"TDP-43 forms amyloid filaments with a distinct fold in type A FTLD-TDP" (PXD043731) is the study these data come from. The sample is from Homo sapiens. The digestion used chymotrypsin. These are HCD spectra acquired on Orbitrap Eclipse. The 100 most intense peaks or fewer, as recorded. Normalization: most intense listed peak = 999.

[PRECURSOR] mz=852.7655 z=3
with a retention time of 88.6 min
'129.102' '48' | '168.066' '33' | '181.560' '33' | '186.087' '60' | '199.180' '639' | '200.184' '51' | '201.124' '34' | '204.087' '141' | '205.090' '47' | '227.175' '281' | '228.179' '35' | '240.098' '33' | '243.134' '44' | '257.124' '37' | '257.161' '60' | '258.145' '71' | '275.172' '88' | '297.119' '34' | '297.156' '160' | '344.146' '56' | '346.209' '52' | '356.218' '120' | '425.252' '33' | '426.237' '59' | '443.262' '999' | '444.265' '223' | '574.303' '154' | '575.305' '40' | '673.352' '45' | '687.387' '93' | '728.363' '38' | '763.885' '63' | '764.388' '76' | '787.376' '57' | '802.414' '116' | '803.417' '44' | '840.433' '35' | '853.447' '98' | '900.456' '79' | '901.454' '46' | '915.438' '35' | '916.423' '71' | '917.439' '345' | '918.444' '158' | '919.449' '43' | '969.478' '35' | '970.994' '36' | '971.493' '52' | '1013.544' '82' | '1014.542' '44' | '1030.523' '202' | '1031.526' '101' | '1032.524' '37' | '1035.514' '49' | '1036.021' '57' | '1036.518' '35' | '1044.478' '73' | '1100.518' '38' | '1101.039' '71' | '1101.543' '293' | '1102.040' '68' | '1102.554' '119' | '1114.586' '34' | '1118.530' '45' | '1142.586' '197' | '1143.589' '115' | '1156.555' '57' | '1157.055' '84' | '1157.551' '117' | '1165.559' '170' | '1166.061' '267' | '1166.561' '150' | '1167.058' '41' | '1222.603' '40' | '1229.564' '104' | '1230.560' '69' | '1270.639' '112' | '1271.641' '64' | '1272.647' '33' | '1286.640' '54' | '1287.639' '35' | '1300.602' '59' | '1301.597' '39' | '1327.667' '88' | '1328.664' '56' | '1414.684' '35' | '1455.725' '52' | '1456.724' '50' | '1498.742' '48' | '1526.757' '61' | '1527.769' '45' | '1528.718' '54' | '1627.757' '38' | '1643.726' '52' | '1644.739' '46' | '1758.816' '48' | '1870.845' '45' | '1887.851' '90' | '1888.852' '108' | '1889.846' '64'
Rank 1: LIEMEQRLEQGQAIDDLMPAQK
Reliability: 0.99
Bond coverage: 18 of 21; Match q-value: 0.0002; Taxon: Homo sapiens; Measured neutral mass: 2555.275 Da; Residues the ladder does not order: Q6-R7, Q21-K22
Peak identities:
129.102  y(1)-H2O
186.087  int. QG
199.180  a(2)
200.184  a(2) iso1
227.175  b(2)
228.179  b(2) iso1
243.134  int. IE
257.124  int. GQA
257.161  y(2)-H2O
258.145  y(2)-NH3
275.172  y(2)
297.156  int. PAQ
344.146  int. IDD
346.209  y(3)
356.218  b(3)
425.252  y(4)-H2O
426.237  y(4)-NH3
443.262  y(4)
444.265  y(4) iso1
574.303  y(5)
575.305  y(5) iso1
687.387  y(6)
728.363  b(12)(2+)
763.885  b(13)(2+)
764.388  b(13)(2+) iso1
802.414  y(7)
803.417  y(7) iso1
900.456  b(7)
901.454  b(7) iso1
917.439  y(8)
918.444  y(8) iso1
919.449  y(8) iso2
970.994  y(17)(2+)
971.493  y(17)(2+) iso1
1013.544  b(8)
1014.542  b(8) iso1
1030.523  y(9)
1031.526  y(9) iso1
1032.524  y(9) iso2
1035.514  y(18)(2+)
1036.021  y(18)(2+) iso1
1036.518  y(18)(2+) iso2
1101.039  y(19)(2+)
1114.586  a(9)
1142.586  b(9)
1143.589  b(9) iso1
1156.555  y(20)-H2O(2+)
1157.055  y(20)-H2O(2+) iso1
1157.551  y(20)-H2O(2+) iso2
1165.559  y(20)(2+)
1166.061  y(20)(2+) iso1
1166.561  y(20)(2+) iso2
1167.058  y(20)(2+) iso3
1270.639  b(10)
1271.641  b(10) iso1
1272.647  b(10) iso2
1286.640  y(12)
1287.639  y(12) iso1
1327.667  b(11)
1328.664  b(11) iso1
1414.684  y(13)
1455.725  b(12)
1456.724  b(12) iso1
1526.757  b(13)
1527.769  b(13) iso1